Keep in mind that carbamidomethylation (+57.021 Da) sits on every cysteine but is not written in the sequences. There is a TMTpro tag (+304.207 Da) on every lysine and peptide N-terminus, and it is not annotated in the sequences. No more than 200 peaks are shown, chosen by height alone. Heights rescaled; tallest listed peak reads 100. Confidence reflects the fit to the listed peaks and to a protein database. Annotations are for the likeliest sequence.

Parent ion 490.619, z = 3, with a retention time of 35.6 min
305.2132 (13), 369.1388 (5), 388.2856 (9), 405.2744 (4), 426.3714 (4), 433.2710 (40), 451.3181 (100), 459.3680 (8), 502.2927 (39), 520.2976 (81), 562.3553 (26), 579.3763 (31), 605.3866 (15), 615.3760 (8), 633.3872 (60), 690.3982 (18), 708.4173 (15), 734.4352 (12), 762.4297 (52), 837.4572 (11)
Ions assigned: y1+ +K at 451.3181; y2+ +Q at 579.3763; y3+ +E at 708.4173; y4+ +E at 837.4572; b1+ +Q at 433.2710; b2+ +S at 520.2976; b3+ +L at 633.3872; b4+ +E at 762.4297; y2-NH3+ at 562.3553; b2-H2O+ at 502.2927; b3-H2O+ at 615.3760; a1+ at 405.2744; a3+ at 605.3866; a4+ at 734.4352; whole tag at 305.2132
Suggested sequence: QSLEEQK [99%]
Monoisotopic mass: 1468.8383 Da
Share of listed intensity explained: 92%
Bond coverage: 6 of 6
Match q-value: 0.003
Source protein: Structural maintenance of chromosomes protein 1A (SMC1A, Q14683)
Residues: 447-453
Residues whose order the peaks leave open: none

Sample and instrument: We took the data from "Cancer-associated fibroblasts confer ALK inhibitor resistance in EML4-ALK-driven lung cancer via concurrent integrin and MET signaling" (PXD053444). The biological source of the sample is Homo sapiens. Conditions of this sample: run type: fraction series; extract: whole proteome (no phospho-enrichment); tmt channels: vehicle (DMSO) or ALK inhibitor (AL1), monoculture or coculture with fibroblasts, 4 replicates each; fraction: 10. The digestion used trypsin. Measurements were performed with Q Exactive as the instrument.